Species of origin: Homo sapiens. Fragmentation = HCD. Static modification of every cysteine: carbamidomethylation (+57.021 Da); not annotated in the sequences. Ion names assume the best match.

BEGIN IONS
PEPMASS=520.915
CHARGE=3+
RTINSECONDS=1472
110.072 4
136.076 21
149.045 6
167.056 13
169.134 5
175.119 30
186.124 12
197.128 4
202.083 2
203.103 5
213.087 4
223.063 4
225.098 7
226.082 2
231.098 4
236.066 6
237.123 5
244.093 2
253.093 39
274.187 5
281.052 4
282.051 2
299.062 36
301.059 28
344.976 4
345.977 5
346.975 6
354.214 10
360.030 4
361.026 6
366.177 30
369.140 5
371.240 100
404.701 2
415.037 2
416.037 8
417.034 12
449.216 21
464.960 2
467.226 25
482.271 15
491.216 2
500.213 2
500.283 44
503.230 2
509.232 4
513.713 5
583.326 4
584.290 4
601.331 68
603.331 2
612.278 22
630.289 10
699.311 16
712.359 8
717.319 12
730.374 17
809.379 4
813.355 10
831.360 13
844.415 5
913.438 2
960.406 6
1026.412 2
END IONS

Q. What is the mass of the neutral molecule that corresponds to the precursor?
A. 1559.723 Da, which is the difference m/z − 1.00728 multiplied by 3.

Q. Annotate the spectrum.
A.
* 175.119 = y(1)+
* 274.187 = y(2)+
* 371.240 = y(3)+
* 186.124 = y(3)++
* 500.283 = y(4)+
* 601.331 = y(5)+
* 730.374 = y(6)+
* 844.415 = y(7)+
* 253.093 = b(2)+
* 366.177 = b(3)+
* 467.226 = b(4)+
* 630.289 = b(5)+
* 717.319 = b(6)+
* 831.360 = b(7)+
* 960.406 = b(8)+
* 354.214 = y(3)-NH3+
* 482.271 = y(4)-H2O+
* 712.359 = y(6)-H2O+
* 913.438 = y(8)-H2O+
* 449.216 = b(4)-H2O+
* 612.278 = b(5)-H2O+
* 699.311 = b(6)-H2O+
* 813.355 = b(7)-H2O+
* 225.098 = a(2)+
* 169.134 = PV-CO internal
* 197.128 = PV internal
* 202.083 = SN internal
* 203.103 = ET-CO internal
* 213.087 = ET-H2O internal
* 226.082 = NE-H2O internal
* 231.098 = ET internal
* 244.093 = NE internal
* 110.072 = imm(H)
* 136.076 = imm(Y)

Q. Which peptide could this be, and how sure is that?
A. DHLTYSNETEPVR
Confidence: 99%

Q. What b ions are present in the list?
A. b2, b3, b4, b5, b6, b7 and b8.

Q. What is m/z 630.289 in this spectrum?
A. m/z 630.289 is assigned as b(5)+, that is, the first 5 residues (DHLTY), charge 1+.

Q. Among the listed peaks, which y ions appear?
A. y1, y2, y3, y4, y5, y6 and y7.